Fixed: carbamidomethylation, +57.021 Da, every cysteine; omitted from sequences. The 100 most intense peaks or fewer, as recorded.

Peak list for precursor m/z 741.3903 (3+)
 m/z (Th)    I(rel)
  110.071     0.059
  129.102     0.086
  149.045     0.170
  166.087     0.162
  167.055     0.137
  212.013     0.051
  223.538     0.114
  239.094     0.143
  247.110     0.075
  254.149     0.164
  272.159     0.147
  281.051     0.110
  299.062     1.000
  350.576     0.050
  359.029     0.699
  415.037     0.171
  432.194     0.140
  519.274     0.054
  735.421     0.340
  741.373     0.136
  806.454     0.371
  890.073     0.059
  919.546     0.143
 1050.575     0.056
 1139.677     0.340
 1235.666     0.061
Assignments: nothing assigned
ID: unidentified

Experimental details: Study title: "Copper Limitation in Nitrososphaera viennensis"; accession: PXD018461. The sample was sourced from Nitrososphaera viennensis EN76. Conditions of this sample: strain: EN76; material: cells; treatment: copper limitation (TETA chelator); time: 13 days; extract: TRIzol protein extract. Proteolysis: trypsin. MS used: Q Exactive Plus. Charge deconvolution was applied to those fragments whose charge was readable.